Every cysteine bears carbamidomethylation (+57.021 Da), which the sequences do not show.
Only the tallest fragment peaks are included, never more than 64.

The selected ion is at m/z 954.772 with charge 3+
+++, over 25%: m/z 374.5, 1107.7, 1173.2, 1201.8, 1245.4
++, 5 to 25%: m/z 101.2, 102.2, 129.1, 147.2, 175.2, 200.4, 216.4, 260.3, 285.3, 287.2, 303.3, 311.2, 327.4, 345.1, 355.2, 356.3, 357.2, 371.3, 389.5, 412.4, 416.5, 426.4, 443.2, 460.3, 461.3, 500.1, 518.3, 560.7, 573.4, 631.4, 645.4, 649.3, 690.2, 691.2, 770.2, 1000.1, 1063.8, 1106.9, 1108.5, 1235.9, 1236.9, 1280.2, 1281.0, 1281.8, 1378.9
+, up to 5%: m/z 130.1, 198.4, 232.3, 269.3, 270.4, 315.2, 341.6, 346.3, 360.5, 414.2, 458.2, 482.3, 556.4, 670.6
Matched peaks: 147.2 -> y1 | 260.3 -> y2 | 389.5 -> y3 | 460.3 -> y4 | 1281.8 -> y11 | 1378.9 -> y12 | 690.2 -> y12(2+) | 770.2 -> y13(2+) | 1107.7 -> y20(2+) | 1173.2 -> y21(2+) | 1201.8 -> y22(2+) | 1245.4 -> y23(2+) | 175.2 -> b2 | 303.3 -> b3 | 518.3 -> b6 | 649.3 -> b7 | 129.1 -> y1-H2O | 371.3 -> y3-H2O | 356.3 -> b4-H2O
Best candidate: SSQASGMSEQ[+0.9840]ASATCPPRDPEQVAELK (0.60) / SSQASGMSEQASATCPPRDPEQ[+0.9840]VAELK (0.15) / SSQASGMSEQASATCPPRDPEQVAELK via the M+1 peak (0.15)
Protein's organism: Mus musculus
Observed mass: 2861.294 Da

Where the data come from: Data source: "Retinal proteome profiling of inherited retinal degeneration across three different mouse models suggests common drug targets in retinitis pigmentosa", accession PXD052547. The sample derives from Mus musculus. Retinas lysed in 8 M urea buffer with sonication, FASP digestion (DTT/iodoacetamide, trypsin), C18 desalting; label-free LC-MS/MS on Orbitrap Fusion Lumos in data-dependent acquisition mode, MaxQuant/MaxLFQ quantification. Experimental condition: material: retina; genotype: RhoP23H/WT heterozygous; health: retinitis pigmentosa model (autosomal dominant). Proteins were proteolysed with trypsin. Fragmentation by HCD; spectra measured on Orbitrap Fusion Lumos. Fragments were measured at unit resolution, so match them within 0.5 m/z.